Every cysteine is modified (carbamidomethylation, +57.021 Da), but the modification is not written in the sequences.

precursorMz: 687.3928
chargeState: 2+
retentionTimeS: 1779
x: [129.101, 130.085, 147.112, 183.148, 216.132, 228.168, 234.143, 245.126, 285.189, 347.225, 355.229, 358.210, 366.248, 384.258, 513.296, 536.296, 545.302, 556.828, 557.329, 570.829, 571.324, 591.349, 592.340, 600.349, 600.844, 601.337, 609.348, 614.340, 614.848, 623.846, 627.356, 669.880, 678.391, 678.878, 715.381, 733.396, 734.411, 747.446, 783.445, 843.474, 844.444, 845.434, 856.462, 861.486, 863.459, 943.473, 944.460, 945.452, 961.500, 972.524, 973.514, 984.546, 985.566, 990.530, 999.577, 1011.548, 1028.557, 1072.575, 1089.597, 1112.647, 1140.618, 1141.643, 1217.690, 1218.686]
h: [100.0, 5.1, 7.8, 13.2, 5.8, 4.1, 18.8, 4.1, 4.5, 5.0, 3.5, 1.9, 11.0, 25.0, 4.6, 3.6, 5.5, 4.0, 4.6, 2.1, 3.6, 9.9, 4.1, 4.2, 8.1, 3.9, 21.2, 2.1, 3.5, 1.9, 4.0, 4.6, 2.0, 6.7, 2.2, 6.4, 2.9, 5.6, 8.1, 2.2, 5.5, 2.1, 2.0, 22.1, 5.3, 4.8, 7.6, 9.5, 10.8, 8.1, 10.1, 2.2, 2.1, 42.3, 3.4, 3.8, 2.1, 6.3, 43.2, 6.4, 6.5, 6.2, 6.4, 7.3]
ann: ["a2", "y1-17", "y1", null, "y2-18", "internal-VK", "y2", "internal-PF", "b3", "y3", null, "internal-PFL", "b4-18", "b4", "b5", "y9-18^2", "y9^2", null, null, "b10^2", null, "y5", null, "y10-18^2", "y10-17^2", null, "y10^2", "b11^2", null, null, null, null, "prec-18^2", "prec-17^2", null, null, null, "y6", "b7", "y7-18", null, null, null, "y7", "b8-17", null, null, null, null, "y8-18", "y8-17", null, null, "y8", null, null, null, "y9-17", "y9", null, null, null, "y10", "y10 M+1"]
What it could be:
* GVKVENRPFLSK	99%
Formula: C62H104N18O17 | Precursor mass error: -8.5 ppm | Matched intensity: 76% | Bonds covered: 9 of 11 | Species: Homo sapiens

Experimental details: Sampled organism(s): Homo sapiens. Proteolysis was carried out with trypsin. Fragmentation method: HCD.